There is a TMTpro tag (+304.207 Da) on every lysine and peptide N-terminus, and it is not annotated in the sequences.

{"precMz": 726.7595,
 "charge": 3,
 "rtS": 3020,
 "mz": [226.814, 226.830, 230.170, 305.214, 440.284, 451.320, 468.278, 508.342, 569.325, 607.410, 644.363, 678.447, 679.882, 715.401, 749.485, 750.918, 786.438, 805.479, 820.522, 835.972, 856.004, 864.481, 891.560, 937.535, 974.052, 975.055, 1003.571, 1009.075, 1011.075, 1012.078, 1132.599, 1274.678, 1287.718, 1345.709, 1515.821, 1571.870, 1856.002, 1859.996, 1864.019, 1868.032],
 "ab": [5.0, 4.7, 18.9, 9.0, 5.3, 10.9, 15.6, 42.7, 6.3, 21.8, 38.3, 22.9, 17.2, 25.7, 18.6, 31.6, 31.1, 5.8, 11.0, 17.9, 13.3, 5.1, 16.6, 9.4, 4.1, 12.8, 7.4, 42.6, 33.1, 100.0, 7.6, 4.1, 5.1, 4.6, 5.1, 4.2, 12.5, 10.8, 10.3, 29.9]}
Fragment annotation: y1 = 451.320, y2 = 508.342, y3 = 607.410, y4 = 678.447, y5 = 749.485, y6 = 820.522, y7 = 891.560, y11^2+ = 805.479, y12^2+ = 856.004, b1 = 468.278, b2 = 569.325, b6 = 1287.718, b6^2+ = 644.363, b7^2+ = 679.882, b8^2+ = 715.401, b9^2+ = 750.918, b10 = 1571.870, b10^2+ = 786.438, b11^2+ = 835.972, b12^2+ = 864.481, a1 = 440.284, tag ion = 305.214
Top candidate: YTGNKDAAAAVGK
Posterior probability: 0.99
Formula: C78[13C]21H163N19[15N]6O28; Calculated monoisotopic mass: 2177.2626 Da; Mass error: -2.7 ppm; Share of listed intensity explained: 54%; Cleavages seen: 9 of 12; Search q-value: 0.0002; Order not fixed by the main ion series: G3-D6

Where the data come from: The digestion used trypsin. The peptides were measured on Orbitrap Fusion Lumos.